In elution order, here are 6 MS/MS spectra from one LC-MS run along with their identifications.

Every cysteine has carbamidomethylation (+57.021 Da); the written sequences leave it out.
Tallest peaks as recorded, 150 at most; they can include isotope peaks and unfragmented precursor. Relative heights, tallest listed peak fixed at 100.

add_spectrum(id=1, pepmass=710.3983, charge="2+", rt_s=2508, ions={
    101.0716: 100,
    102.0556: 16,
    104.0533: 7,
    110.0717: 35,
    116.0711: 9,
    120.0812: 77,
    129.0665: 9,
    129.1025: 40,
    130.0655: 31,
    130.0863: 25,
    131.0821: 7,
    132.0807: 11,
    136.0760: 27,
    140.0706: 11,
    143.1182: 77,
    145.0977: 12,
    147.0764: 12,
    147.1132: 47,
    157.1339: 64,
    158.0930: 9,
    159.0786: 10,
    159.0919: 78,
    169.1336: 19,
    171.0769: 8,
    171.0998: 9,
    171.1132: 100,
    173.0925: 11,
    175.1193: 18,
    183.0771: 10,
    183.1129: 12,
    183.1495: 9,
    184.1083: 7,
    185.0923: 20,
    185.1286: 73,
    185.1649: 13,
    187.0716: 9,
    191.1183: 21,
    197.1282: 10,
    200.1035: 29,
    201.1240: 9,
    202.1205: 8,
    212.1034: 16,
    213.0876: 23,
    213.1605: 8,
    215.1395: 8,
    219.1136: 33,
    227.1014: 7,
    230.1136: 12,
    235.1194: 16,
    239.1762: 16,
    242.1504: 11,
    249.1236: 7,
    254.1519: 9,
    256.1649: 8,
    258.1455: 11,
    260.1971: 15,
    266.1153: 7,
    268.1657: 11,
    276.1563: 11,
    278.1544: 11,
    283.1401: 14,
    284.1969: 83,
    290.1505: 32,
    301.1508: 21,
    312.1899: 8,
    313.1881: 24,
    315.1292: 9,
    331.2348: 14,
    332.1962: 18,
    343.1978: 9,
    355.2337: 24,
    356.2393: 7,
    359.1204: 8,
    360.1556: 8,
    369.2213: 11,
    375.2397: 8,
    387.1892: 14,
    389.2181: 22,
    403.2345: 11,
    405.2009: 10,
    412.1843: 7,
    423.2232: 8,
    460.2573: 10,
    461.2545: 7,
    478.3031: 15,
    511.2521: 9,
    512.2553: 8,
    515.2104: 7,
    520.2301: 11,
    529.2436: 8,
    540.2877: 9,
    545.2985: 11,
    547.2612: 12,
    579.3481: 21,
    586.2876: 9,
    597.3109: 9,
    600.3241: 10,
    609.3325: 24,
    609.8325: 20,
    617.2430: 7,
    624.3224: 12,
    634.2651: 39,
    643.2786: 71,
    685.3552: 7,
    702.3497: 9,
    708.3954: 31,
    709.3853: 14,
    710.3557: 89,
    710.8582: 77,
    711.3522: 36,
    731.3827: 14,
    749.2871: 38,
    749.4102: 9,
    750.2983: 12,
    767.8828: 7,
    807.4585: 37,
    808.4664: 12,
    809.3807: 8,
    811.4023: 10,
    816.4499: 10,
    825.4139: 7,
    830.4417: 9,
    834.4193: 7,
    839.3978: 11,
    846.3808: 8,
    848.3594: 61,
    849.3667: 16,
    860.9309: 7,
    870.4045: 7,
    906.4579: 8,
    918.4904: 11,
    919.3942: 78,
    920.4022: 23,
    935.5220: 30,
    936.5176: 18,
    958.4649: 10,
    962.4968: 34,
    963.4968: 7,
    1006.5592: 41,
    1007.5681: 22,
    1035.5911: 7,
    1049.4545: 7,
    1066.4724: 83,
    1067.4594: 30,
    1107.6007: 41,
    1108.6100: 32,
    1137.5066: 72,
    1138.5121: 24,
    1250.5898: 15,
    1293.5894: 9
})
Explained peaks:
Imm-Q 101.0716
Imm-E 102.0556
Imm-F 120.0812
y1-H2O 129.1025
y1-NH3 130.0863
y1 147.1132
a2 157.1339
b2 185.1286
y2 260.1971
int(AQT-H2O) 283.1401
int(AQT) 301.1508
b3 313.1881
y3 331.2348
int(FAL) 332.1962
y4 478.3031
y10-H2O++ 545.2985
y5 579.3481
y11-H2O++ 609.3325
y11-H2O++ M+1 609.8325
y6 708.3954
y7 807.4585
y7 M+1 808.4664
y8-NH3 918.4904
y8 935.5220
y8 M+1 936.5176
y9 1006.5592
y9 M+1 1007.5681
y10 1107.6007
y10 M+1 1108.6100
ID: LAQTAQVETFALK - confident, 99%
Monoisotopic mass: 1418.7769 Da
Precursor error: +3.6 ppm
Probable second peptide in the scan: AVIAFAVDNDEEK, 2+, precursor 710.85. Ions: b2 171.1132, y2 276.1563, b3 284.1969, b4 355.2337, y3 405.2009, y5 634.2651, y7 848.3594, y9 1066.4724, y10 1137.5066, y11 1250.5898

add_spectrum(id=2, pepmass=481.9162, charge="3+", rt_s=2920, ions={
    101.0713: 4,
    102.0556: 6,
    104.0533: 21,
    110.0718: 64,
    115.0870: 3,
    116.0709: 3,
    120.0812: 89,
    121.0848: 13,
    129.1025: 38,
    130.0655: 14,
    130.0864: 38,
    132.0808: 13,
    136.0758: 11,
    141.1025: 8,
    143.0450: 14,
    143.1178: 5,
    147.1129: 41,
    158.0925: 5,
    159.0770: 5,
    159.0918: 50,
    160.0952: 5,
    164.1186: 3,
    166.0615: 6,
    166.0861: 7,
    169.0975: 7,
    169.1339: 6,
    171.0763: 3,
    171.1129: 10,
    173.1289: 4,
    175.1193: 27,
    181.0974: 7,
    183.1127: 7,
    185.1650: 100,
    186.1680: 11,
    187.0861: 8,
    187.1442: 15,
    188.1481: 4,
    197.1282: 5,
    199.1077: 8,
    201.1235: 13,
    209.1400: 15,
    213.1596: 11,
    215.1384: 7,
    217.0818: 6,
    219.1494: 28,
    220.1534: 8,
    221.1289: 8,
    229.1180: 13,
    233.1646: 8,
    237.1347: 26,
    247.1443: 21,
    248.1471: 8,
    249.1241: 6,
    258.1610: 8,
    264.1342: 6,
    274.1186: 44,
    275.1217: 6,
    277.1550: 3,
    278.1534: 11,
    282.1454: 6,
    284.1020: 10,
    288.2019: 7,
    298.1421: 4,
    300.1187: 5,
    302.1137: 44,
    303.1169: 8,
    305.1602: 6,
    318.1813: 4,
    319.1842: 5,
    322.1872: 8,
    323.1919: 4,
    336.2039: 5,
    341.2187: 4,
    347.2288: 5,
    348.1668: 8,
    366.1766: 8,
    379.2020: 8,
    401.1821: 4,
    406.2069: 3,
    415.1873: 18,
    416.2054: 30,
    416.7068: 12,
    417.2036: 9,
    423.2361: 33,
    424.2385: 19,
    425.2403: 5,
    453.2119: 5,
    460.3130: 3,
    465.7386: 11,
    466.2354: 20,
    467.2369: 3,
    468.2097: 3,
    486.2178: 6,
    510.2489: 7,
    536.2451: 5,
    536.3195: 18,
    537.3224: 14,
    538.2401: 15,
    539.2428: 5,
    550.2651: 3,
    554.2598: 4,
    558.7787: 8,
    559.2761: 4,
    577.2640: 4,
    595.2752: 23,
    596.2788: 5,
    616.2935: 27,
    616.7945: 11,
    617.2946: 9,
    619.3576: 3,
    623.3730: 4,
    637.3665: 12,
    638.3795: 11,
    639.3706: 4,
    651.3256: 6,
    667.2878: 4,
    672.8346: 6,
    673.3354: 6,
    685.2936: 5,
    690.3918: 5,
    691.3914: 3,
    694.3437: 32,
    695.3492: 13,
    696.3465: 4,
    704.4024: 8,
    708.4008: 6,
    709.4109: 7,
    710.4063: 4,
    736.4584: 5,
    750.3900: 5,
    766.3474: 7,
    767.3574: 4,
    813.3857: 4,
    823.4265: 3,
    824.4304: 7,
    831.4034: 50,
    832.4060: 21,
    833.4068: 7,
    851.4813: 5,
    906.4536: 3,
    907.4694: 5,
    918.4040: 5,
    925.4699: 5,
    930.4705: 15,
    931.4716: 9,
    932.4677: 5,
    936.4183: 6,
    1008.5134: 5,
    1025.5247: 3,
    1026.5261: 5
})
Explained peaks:
Imm-E 102.0556
Imm-M 104.0533
Imm-H 110.0718
y1-H2O 129.1025
y1-NH3 130.0864
y1 147.1129
Imm-W 159.0918
Imm-W M+1 160.0952
y3-H2O++ 181.0974
a2 185.1650
a2 M+1 186.1680
b2 213.1596
y2 278.1534
y5++ 298.1421
int(VHV) 336.2039
int(HVE-H2O) 348.1668
int(HVE) 366.1766
y3 379.2020
int(DWV) 401.1821
y7++ 416.2054
y7++ M+1 416.7068
int(HVES) 453.2119
y8++ 465.7386
y4 466.2354
y4 M+1 467.2369
int(DWVH) 538.2401
int(DWVH) M+1 539.2428
y9-NH3++ 550.2651
y9++ 558.7787
y9++ M+1 559.2761
y5-H2O 577.2640
y5 595.2752
y5 M+1 596.2788
y10++ 616.2935
y10++ M+1 616.7945
y10++ M+2 617.2946
y11++ 672.8346
y11++ M+1 673.3354
y6 694.3437
y6 M+1 695.3492
y6 M+2 696.3465
b6 750.3900
y7-H2O 813.3857
y7 831.4034
y7 M+1 832.4060
y7 M+2 833.4068
y8 930.4705
y8 M+1 931.4716
y8 M+2 932.4677
ID: VIDWVHVESTMK - confident, 99%
Monoisotopic mass: 1442.7228 Da
Precursor error: +2.8 ppm
Probable second peptide in the scan: VFAPTTDATITFR, 3+, precursor 480.59. Ions: y1 175.1193, b2 247.1443, b3 318.1813, y2 322.1872, y3 423.2361, y4 536.3195, y5 637.3665, y6 708.4008, y7 823.4265, y9 1025.5247

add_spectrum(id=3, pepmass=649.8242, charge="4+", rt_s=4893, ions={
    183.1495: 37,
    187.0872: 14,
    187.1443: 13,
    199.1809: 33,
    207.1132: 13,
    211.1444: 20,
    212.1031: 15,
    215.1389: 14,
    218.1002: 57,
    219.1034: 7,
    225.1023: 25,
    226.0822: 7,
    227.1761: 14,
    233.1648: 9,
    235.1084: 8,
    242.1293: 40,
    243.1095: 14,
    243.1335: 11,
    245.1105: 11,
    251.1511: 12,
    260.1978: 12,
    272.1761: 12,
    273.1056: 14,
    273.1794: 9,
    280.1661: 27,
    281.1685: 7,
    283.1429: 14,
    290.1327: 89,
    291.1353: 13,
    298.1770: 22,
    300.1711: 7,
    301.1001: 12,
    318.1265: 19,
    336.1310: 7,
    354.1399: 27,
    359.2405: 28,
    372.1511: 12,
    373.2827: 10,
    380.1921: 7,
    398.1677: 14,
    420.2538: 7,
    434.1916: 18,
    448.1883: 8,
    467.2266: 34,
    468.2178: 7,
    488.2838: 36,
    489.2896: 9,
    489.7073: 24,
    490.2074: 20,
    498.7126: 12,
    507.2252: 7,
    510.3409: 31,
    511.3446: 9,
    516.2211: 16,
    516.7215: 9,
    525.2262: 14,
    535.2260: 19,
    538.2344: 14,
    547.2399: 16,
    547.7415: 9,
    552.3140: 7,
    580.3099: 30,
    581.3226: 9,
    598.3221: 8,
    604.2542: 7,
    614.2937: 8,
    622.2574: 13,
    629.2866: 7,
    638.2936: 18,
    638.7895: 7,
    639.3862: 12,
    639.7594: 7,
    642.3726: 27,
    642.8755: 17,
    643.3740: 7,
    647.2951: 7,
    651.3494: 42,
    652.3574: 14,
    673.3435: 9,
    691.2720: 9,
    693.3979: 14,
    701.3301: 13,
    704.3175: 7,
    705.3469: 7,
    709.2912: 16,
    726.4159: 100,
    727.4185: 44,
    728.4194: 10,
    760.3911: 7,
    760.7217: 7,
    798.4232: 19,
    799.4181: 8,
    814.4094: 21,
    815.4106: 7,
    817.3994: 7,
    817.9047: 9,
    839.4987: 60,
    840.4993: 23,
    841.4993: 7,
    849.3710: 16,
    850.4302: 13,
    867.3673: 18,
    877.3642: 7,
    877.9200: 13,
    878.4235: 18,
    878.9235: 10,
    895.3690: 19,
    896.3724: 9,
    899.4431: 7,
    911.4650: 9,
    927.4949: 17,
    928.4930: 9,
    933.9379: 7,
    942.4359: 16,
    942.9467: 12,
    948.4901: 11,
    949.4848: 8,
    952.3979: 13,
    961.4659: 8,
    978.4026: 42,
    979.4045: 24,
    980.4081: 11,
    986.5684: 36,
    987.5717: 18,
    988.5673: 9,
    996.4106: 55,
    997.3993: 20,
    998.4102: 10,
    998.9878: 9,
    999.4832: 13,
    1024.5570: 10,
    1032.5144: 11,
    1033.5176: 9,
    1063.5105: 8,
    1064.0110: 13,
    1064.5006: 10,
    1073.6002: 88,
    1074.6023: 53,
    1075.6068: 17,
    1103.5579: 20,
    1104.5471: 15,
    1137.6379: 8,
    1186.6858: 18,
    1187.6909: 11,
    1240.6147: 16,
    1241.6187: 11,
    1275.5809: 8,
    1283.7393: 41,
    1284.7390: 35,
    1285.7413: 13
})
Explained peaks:
y3++ 187.1443
y2 260.1978
int(PLS-H2O) 280.1661
int(PLS-H2O) M+1 281.1685
int(PNA) 283.1429
a2 290.1327
a2 M+1 291.1353
int(PLS) 298.1770
b2 318.1265
int(SEH-H2O) 336.1310
int(SEH) 354.1399
y3 373.2827
int(EHL) 380.1921
int(PNAD) 398.1677
y7++ 420.2538
int(ISEH) 467.2266
y4 510.3409
y4 M+1 511.3446
int(PNADH) 535.2260
int(PNADHS) 622.2574
y5 639.3862
y11++ 642.3726
y11++ M+1 642.8755
y11++ M+2 643.3740
y6 726.4159
y6 M+1 727.4185
y6 M+2 728.4194
y20+++ 760.3911
y20+++ M+1 760.7217
b21+++ 817.3994
y7 839.4987
y7 M+1 840.4993
y7 M+2 841.4993
y8 986.5684
y8 M+1 987.5717
y8 M+2 988.5673
y9 1073.6002
y9 M+1 1074.6023
y9 M+2 1075.6068
y10 1186.6858
y10 M+1 1187.6909
y11 1283.7393
y11 M+1 1284.7390
y11 M+2 1285.7413
ID: WMPNADHSSWTPLSFISEHLLK - confident, 99%
Monoisotopic mass: 2595.2580 Da
Precursor error: +3.7 ppm
Probable second peptide in the scan: LLNQELEFETHHAAYFYEAIR, 4+, precursor 649.32. Ions: b2 227.1761, y3 359.2405, y4 488.2838, b5 598.3221, y5 651.3494, y8 1032.5144, y9 1103.5579, y10 1240.6147

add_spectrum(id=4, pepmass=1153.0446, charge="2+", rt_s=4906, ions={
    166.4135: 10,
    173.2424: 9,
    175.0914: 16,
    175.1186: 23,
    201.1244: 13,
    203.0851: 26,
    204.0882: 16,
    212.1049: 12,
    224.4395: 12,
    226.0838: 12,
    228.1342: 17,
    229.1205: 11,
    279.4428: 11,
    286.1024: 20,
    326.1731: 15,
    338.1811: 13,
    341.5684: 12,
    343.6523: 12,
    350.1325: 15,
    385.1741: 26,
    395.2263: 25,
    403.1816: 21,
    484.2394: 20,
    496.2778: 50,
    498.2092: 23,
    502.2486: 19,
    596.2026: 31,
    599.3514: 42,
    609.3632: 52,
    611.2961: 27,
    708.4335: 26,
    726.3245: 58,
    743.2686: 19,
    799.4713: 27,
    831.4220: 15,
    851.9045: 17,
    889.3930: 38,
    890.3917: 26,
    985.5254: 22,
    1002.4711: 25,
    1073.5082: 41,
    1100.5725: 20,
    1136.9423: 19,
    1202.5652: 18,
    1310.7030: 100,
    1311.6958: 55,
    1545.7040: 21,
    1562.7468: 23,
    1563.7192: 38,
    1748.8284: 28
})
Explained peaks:
a2 175.0914
b2 203.0851
y3 395.2263
y4 496.2778
y5 609.3632
y6 708.4335
b7-NH3 726.3245
y13-NH3 1545.7040
y13 1562.7468
ID: AMLNQGQSNDFEDFVLTTFK - probable, 90%
Monoisotopic mass: 2304.0732 Da
Precursor error: +0.6 ppm

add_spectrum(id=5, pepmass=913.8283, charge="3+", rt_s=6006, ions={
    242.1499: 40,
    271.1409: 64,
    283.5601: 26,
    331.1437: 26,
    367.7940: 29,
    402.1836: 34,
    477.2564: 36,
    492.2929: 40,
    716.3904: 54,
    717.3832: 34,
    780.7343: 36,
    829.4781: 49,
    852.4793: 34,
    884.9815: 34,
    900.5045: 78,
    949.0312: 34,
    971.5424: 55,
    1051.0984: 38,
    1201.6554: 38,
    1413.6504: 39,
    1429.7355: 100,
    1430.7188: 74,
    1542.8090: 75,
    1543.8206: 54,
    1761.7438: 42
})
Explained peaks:
int(LQ) 242.1499
b3 271.1409
int(AQM) 331.1437
b4 402.1836
y4 492.2929
y6 716.3904
y7 829.4781
y8 900.5045
y18++ 949.0312
y9 971.5424
y14 1429.7355
y15 1542.8090
y15 M+1 1543.8206
ID: AAQMAGLTVLQLINDGTAAALSHGIFR - probable, 90%
Monoisotopic mass: 2738.4538 Da
Precursor error: +3.4 ppm

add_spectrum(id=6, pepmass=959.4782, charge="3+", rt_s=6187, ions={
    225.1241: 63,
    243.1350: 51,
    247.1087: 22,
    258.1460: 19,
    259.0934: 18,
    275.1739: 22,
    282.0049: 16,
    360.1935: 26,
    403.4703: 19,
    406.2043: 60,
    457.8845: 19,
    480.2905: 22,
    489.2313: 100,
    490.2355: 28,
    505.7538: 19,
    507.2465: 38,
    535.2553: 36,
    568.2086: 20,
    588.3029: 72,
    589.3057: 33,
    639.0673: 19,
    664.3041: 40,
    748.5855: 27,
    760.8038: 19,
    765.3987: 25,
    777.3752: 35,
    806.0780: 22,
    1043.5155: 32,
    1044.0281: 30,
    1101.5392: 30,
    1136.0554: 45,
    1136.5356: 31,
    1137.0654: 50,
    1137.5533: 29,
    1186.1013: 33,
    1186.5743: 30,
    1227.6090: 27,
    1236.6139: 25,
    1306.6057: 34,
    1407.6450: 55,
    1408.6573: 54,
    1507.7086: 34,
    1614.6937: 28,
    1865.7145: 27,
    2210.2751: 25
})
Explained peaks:
b2-H2O 225.1241
b2 243.1350
y2-NH3 258.1460
int(EE) 259.0934
y2 275.1739
b3 406.2043
b4-H2O 489.2313
b4-H2O M+1 490.2355
b4 507.2465
y4 535.2553
b5-H2O 588.3029
b5-H2O M+1 589.3057
y5 664.3041
y6 777.3752
y20++ 1136.0554
y22-NH3++ 1227.6090
y10 1306.6057
y11 1407.6450
y11 M+1 1408.6573
ID: (ac)-SLYTVADGLLGTHVTWEDVLEEMQK - probable, 90%
Monoisotopic mass: 2875.3950 Da
Precursor error: +6.2 ppm

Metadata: Enzymatic digestion was performed using trypsin. MS2 fragmentation method: HCD.